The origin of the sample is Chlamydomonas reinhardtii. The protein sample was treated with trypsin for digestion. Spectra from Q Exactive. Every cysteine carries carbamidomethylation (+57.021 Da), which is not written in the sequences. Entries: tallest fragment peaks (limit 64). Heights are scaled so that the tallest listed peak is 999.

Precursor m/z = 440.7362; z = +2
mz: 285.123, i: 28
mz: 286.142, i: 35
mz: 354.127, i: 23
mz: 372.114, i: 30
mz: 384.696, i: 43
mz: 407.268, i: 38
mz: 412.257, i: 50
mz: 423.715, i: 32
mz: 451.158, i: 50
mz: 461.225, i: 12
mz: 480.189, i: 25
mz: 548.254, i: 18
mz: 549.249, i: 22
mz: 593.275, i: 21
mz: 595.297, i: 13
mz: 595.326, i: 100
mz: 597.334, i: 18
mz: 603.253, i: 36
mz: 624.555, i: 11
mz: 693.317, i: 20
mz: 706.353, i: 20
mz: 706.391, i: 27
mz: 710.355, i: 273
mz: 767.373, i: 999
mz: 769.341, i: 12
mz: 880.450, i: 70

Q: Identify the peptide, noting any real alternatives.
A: {"LGDGMFLK": 0.95}

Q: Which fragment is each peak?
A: 407.268 -> y3, 595.326 -> y5, 710.355 -> y6, 767.373 -> y7, 286.142 -> b3, 693.317 -> y6-NH3, 603.253 -> b6-H2O

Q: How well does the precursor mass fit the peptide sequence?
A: m/z (calc) = 440.7335; error = +6.2 ppm.

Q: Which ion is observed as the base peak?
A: That peak, m/z 767.373, is y7: the last 7 residues (GDGMFLK), charge 1+.

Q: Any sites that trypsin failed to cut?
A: No missed cleavages.